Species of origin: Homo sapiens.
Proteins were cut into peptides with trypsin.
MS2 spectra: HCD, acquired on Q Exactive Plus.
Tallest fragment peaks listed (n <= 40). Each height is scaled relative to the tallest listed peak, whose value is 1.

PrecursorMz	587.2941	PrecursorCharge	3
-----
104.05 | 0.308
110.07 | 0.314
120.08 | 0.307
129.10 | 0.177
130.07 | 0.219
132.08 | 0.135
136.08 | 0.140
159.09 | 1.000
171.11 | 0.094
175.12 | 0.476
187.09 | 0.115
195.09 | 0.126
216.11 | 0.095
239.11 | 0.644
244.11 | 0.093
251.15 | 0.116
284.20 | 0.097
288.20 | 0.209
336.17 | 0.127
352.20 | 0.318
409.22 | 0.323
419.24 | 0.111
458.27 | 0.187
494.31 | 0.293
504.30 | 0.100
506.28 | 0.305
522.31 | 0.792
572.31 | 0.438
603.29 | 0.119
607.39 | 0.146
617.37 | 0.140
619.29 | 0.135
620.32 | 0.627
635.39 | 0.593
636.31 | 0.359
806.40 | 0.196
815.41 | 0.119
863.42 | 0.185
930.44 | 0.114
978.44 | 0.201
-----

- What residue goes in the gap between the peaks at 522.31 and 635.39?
  Here the gap is 113.08, a match for leucine or isoleucine (L/I) with its residue mass of 113.08.

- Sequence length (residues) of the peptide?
  The peptide has 15 residues.

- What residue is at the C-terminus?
  R = arginine.

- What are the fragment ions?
  y1 = 175.12 | y2 = 288.20 | y3 = 419.24 | y4 = 506.28 | y5 = 620.32 | y6 = 806.40 | y7 = 863.42 | y8 = 978.44 | b2 = 239.11 | b3 = 352.20 | b4 = 409.22 | b5 = 522.31 | b6 = 635.39 | y5-17 = 603.29 | b5-18 = 504.30 | b6-18 = 617.37 | b11-17(2+) = 619.29 | a5 = 494.31 | a6 = 607.39 | int LG = 171.11 | int GW-28 = 216.11 | int GW = 244.11 | int HL = 251.15 | int LGL = 284.20 | immonium M = 104.05 | immonium H = 110.07 | immonium W = 159.09

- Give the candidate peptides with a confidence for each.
  THLGLIM[+15.9949]DGWNSMIR (prob. 0.99)